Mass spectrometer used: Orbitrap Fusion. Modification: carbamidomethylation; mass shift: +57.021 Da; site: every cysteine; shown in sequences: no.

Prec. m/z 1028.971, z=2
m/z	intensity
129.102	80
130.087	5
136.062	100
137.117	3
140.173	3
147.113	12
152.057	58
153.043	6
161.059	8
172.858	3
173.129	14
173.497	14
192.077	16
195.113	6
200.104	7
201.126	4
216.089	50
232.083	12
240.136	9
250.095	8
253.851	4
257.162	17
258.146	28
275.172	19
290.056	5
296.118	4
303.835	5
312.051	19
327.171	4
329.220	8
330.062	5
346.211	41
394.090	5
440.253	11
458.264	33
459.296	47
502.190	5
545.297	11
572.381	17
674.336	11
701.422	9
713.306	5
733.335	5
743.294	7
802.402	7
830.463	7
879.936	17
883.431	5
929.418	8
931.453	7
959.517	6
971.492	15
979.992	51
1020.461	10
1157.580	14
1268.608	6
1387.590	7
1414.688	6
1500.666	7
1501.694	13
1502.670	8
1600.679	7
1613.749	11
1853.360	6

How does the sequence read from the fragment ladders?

The precursor's neutral mass is 2055.927 Da, given m/z 1028.971 and charge 2+.

Take water plus a proton (19.018) as the start and read the y series from the C-terminus:
y1 147.113: +128.095 = K
y2 275.172: +128.059 = Q
y3 346.211: +71.039 = A
y4 459.296: +113.085 = L/I
y5 572.381: +113.085 = L/I
y6 701.422: +129.041 = E
y7 830.463: +129.041 = E
y8 959.517: +129.054 = E
From the last y ion to the intact peptide (MH+): 1097.42 = an unread stretch

The b-ion series, read from the N-terminus, with a start of 1.007 (one proton):
b2 201.126: +200.119 = possibly L/I + S, or T + V
b3 329.220: +128.094 = K
b4 458.264: +129.044 = E
b5 545.297: +87.033 = S
b6 674.336: +129.039 = E
b7 802.402: +128.066 = Q
b8 931.453: +129.051 = E

The complement of y 959.517 lies 166.97 from b 931.453: S(+79.97)

What the steps support is [200.119 Da]KESEQES(+79.97)EEELLAQK; they leave the rest open. L stands for leucine or isoleucine, which have the same mass.

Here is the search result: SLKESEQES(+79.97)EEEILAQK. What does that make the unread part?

200.119 = SL (calculated 200.116)
The peptide's calculated mass is 2055.925 Da.

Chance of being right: 99%
Fragment ions:
129.102,y1-18
130.087,y1-17
147.113,y1
173.129,a2
200.104,int AQ
201.126,b2
257.162,y2-18
258.146,y2-17
275.172,y2
329.220,b3
346.211,y3
440.253,b4-18
458.264,b4
459.296,y4
545.297,b5
572.381,y5
674.336,b6
701.422,y6
743.294,b12^2
802.402,b7
830.463,y7
879.936,y15-98^2
931.453,b8
959.517,y8
979.992,parent-98^2
1020.461,parent-17^2
1157.580,y10-98
1387.590,b12-98
1414.688,y12-98
1500.666,b13-98
1501.694,y13-98
1613.749,b14-98